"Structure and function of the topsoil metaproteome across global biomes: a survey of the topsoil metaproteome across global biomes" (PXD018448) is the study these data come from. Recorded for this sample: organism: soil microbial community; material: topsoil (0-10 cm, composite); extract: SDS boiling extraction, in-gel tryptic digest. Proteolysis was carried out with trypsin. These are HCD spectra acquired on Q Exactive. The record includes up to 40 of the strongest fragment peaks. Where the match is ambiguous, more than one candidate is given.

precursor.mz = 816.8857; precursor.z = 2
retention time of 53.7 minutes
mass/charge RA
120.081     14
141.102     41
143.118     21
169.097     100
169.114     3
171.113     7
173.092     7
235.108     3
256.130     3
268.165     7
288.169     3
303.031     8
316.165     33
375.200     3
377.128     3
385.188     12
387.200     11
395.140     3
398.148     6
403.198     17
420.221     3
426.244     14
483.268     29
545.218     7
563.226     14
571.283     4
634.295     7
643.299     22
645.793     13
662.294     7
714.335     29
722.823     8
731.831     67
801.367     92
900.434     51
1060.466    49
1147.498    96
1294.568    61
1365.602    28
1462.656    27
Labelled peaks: y2 173.092 | y4 426.244 | y5 483.268 | y6 643.299 | y7 714.335 | y8 801.367 | y9 900.434 | y10 1060.466 | y11 1147.498 | y12 1294.568 | y13 1365.602 | y14 1462.656 | y14^2 731.831 | b2 171.113 | b3 268.165 | y14-H2O^2 722.823 | a2 143.118 | PA-CO internal 141.102 | PA internal 169.097 | FS internal 235.108 | PAF internal 316.165 | FSC[Carbamidomethyl]-H2O internal 377.128 | FSC[Carbamidomethyl] internal 395.140 | PAFS internal 403.198 | PAFSC[Carbamidomethyl] internal 563.226 | PAFSC[Carbamidomethyl]V internal 662.294 | immonium F 120.081
What it could be: {"AVPAFSC[Carbamidomethyl]VSAC[Carbamidomethyl]GPRPG": "confident"}
Mods: carbamidomethylation on C7 and carbamidomethylation on C11; Calculated monoisotopic mass: 1631.7548 Da; Mass error: +1.2 ppm; Backbone bonds with an ion: 12 of 15; Observed mass: 1631.757 Da